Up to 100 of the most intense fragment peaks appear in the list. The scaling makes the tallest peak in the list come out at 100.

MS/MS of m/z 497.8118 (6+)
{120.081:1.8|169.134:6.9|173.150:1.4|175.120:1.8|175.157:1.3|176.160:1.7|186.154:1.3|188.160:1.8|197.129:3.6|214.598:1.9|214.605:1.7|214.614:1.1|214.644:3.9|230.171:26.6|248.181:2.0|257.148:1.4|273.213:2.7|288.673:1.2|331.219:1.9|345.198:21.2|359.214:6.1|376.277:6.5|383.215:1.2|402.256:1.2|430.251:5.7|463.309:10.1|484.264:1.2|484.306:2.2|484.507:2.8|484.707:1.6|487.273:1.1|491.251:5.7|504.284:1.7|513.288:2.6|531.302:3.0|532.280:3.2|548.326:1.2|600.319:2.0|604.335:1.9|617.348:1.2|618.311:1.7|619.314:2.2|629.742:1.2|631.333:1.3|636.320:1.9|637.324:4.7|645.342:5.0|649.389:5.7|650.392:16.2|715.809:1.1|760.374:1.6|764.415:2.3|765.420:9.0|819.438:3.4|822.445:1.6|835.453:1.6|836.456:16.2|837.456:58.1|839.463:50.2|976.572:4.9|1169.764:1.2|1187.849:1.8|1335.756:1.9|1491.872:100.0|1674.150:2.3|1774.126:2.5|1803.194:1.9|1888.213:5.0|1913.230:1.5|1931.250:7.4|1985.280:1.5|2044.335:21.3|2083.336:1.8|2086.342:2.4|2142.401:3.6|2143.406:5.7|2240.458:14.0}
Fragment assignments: {"230.171": "intact tag", "331.219": "a1", "359.214": "b1", "376.277": "y1", "402.256": "a2", "430.251": "b2", "513.288": "b3-H2O", "531.302": "b3", "617.348": "a4", "645.342": "b4", "1187.849": "y4", "1674.150": "y6", "1803.194": "y7", "1913.230": "y8-H2O", "1931.250": "y8", "2044.335": "y9", "2143.406": "y10", "2240.458": "y11"}
Ranking:
1. [TMT6plex]-EATNPPVIQEEK[TMT6plex]PK[TMT6plex]K[TMT6plex]K[TMT6plex] (prob. 99%)
Modifications: a TMT 6/10/11-plex tag on the N-terminus, a TMT 6/10/11-plex tag on K12, a TMT 6/10/11-plex tag on K14, a TMT 6/10/11-plex tag on K15 and a TMT 6/10/11-plex tag on K16; Molecular formula: C121[13C]20H238N27[15N]5O36; Error: -0.9 ppm; Protein's organism: Homo sapiens; Residues the ladder does not order: E11-K12, P13-K15

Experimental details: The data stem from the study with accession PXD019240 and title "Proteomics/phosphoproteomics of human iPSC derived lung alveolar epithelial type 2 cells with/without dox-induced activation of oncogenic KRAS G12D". Biological source: Homo sapiens. Sample conditions: strain: iPSC line with NKX2-1 GFP and SFTPC tdTomato reporters; material: iPSC-derived alveolar epithelial type 2 cells; genotype: doxycycline-inducible KRAS G12D in AAVS1; extract: whole proteome; tmt mix: doxycycline vs vehicle. The digest was prepared with trypsin. Data were collected on Q Exactive HF-X. These are deconvoluted peaks, so an ion of higher charge, the precursor included, can appear at its 1+ m/z.